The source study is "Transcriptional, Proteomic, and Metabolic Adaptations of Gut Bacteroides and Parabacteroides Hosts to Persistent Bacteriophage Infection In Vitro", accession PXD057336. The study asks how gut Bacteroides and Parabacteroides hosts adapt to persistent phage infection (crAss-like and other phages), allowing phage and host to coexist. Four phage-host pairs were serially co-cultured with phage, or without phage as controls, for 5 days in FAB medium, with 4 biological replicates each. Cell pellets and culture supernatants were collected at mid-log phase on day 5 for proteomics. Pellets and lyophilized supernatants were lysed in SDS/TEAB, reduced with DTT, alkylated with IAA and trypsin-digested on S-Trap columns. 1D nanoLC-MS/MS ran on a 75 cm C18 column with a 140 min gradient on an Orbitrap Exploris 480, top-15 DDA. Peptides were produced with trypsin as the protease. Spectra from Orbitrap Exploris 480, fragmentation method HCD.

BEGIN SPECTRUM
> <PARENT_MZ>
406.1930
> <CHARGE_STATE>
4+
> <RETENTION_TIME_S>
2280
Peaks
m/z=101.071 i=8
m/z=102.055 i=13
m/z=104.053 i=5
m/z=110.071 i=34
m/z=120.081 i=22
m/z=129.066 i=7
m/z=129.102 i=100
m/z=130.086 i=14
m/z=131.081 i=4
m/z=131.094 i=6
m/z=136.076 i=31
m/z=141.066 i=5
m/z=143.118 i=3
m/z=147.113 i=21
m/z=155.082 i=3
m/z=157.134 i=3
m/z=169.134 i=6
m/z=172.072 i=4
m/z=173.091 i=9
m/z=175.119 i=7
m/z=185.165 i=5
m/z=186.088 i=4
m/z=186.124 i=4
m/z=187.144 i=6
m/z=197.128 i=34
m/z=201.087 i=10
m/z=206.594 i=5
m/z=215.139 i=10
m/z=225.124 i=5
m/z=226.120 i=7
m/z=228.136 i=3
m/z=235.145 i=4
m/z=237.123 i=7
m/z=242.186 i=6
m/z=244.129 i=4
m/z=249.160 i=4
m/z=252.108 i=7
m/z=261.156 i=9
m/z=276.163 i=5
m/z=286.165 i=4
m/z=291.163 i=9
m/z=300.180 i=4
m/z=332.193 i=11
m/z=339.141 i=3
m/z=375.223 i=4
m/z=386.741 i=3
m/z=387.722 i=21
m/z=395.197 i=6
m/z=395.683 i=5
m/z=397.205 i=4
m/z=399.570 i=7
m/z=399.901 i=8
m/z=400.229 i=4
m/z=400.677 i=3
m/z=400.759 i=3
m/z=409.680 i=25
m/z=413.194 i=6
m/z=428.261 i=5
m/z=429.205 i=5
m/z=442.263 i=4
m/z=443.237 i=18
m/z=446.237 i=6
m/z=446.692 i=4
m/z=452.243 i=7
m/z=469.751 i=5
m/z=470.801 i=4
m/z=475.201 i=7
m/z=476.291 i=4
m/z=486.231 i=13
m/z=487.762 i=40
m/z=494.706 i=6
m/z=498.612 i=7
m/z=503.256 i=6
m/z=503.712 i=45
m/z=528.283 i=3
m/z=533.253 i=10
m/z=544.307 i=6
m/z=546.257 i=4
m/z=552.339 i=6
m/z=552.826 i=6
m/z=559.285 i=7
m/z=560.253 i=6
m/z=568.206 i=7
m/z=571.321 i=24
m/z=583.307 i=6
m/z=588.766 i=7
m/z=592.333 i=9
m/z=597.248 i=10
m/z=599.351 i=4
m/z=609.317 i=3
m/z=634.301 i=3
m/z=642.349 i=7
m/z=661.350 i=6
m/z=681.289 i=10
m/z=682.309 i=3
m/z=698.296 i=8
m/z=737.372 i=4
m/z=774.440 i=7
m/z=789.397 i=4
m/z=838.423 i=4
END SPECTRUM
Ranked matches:
1. GGHSGGDIHMGLGNANK: high, 99%
Modifications: none | Molecular formula: C65H104N24O23S | Theoretical neutral mass: 1620.7427 Da | Mass error: +0.1 ppm | Explained intensity: 38% | Cleavages seen: 12 of 16 | Neutral mass: 1620.743 Da
Fragment assignments: 104.05 [imm M], 110.07 [imm H], 129.10 [y1-H2O+], 130.09 [y1-NH3+], 131.08 [y2++], 147.11 [y1+], 228.14 [int(GLG)], 244.13 [y2-NH3+], 252.11 [b3+], 261.16 [y2+], 332.19 [y3+], 339.14 [b4+], 400.68 [b9-H2O++], 409.68 [b9++], 429.21 [y4-NH3+], 446.24 [y4+], 475.20 [b10++], 486.23 [y5-NH3+], 494.71 [b11-H2O++], 503.26 [y5+], 503.71 [b11++], 560.25 [b12++], 568.21 [b7+], 588.77 [b13++], 681.29 [b8+]